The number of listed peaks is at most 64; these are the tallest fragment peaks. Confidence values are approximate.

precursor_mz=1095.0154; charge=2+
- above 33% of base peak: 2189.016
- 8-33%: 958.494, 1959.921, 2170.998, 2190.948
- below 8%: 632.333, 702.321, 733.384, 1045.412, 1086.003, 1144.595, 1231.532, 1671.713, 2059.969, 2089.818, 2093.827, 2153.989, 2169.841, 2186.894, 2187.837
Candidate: GATPNNFNDNSVPQTGDLATR
Match probability: 0.90
Close rivals: -
Mods: none; Formula: C90H141N29O35; Share of listed intensity explained: 77%; Bonds covered: 6 of 20; Order taken from the database: G1-T3, P4-F7, N8-N10, S11-V12, P13-Q14, G16-R21
Fragment annotation:
mz,ion
2189.016,prec
958.494,y9
1959.921,y18
1086.003,prec-18^2+
1231.532,b12
632.333,y6
733.384,y7
702.321,b7
1144.595,y11

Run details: The study characterises the proteome of rainbow trout coelomic fluid and looks for proteins that explain why salmonid eggs stay viable after ovulation. Coelomic fluid from three salmonid species was compared with ovarian fluid from non-salmonid fishes. Rainbow trout coelomic fluid was also fractionated by gel filtration and anion exchange, and the fractions that preserved egg viability were analysed. Protein digestion was performed with trypsin. Acquired on timsTOF Pro.